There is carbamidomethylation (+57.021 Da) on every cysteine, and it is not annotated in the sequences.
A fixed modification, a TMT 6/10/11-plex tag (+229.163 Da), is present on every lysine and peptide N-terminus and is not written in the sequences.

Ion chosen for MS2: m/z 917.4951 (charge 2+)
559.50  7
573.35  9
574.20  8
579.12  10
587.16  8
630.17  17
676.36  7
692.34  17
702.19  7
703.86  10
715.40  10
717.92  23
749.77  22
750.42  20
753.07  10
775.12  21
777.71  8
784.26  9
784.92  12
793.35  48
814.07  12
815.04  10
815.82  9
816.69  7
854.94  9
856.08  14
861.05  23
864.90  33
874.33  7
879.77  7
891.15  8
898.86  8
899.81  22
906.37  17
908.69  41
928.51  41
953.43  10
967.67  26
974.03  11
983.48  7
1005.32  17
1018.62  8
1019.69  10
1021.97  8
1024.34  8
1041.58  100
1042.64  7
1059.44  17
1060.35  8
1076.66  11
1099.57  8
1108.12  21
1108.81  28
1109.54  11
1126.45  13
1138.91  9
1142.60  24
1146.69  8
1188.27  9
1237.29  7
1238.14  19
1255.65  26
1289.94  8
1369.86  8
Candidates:
1. CLAQLLLTLNEETS (99%)
Modified residues: only the fixed ones
Elemental formula: C76[13C]4H137N18[15N]O27S
Theoretical neutral mass: 1832.9757 Da
Error: -0.0 ppm
Bond coverage: 6 of 13
Source protein: Protein CAF40 (CAF40, P53829)
Location: 360-373
Organism: Saccharomyces cerevisiae
Observed mass: 1832.976 Da
Fragment annotation: 579.12: y(5); 692.34: y(6); 702.19: b(4); 793.35: y(7); 906.37: y(8); 908.69: p-18^2+; 928.51: b(6); 1041.58: b(7); 1042.64: b(7) iso1; 1142.60: b(8); 1255.65: b(9); 1369.86: b(10)

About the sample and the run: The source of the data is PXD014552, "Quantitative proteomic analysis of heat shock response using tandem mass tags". organism=Saccharomyces cerevisiae. Expect fragment mass errors of up to 0.5 m/z.